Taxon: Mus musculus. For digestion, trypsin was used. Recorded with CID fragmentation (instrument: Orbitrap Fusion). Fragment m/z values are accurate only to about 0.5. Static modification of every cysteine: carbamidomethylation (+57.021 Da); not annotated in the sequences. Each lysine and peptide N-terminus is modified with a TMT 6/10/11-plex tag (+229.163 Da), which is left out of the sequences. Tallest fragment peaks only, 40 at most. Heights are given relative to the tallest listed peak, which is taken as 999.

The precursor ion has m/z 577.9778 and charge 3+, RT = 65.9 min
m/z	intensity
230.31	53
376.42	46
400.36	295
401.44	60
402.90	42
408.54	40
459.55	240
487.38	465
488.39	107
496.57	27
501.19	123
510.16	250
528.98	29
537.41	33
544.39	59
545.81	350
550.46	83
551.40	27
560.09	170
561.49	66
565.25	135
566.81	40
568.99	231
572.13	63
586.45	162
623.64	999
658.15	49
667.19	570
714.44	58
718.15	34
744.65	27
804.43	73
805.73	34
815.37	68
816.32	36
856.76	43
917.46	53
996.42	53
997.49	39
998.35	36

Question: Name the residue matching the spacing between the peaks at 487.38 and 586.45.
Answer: The spacing comes out at 99.07. That corresponds to valine (V), residue mass 99.07.

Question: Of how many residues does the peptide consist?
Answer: Length: 15 residues.

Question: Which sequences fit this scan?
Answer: GSGSSAQITQVSPQR, 99%

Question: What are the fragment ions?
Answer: y_3 at 400.36, y_3 isotope at 401.44, b_7^2 at 402.90, y_7^2 at 408.54, b_8^2 at 459.55, y_4 at 487.38, y_4 isotope at 488.39, b_9^2 at 510.16, y_9^2 at 528.98, b_10-H2O^2 or b_10-NH3^2 at 565.25, p-H2O^3 at 572.13, y_5 at 586.45, b_11^2 at 623.64, b_12^2 at 667.19, y_6 at 714.44, b_7 at 804.43, y_7 at 815.37, y_7 isotope at 816.32, b_8 at 917.46

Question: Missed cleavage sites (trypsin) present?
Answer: No missed cleavages.

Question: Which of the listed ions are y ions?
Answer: y3, y4, y5, y6, y7 and y9.